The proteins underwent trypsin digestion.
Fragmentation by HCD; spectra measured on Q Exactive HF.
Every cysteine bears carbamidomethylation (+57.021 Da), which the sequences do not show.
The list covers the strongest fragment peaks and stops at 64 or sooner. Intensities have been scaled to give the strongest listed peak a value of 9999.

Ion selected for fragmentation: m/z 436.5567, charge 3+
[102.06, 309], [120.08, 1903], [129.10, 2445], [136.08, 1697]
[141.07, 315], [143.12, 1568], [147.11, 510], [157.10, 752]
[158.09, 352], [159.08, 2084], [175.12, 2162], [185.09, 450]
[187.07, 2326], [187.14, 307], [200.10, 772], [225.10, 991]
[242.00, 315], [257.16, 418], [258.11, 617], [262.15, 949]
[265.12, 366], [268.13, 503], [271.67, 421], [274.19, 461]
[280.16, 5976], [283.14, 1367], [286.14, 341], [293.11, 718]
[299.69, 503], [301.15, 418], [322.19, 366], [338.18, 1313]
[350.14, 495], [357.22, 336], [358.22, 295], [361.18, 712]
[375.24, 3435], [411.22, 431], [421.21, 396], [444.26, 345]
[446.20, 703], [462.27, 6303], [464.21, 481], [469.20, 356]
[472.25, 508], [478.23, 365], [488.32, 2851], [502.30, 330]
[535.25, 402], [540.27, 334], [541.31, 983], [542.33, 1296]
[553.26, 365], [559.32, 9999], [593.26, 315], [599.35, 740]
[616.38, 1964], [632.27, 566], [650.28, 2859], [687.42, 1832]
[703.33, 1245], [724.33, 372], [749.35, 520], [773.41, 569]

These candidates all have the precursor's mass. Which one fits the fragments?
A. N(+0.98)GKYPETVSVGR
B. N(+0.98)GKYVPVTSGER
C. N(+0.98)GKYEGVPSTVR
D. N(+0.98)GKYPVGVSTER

C; N(+0.98)GKYEGVPSTVR. Ion types: b and y; matched: 3 for A, 4 for B, 11 for C and 3 for D.

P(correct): 99%
Marked peaks: 175.12 y1, 274.19 y2, 375.24 y3, 462.27 y4, 559.32 y5, 280.16 y5²⁺, 301.15 b3, 464.21 b4, 593.26 b5, 650.28 b6, 749.35 b7, 158.09 y1-NH3, 257.16 y2-NH3, 444.26 y4-H2O, 541.31 y5-H2O, 283.14 b3-H2O, 446.20 b4-H2O, 632.27 b6-H2O, 129.10 internal GV-CO, 157.10 internal GV, 159.08 internal EG-CO, 185.09 internal PS, 187.07 internal EG, 265.12 internal YE-CO, 268.13 internal EGV-H2O, 286.14 internal EGV, 293.11 internal YE, 350.14 internal YEG, 421.21 internal KYE, 478.23 internal GKYE, 102.06 imm E, 136.08 imm Y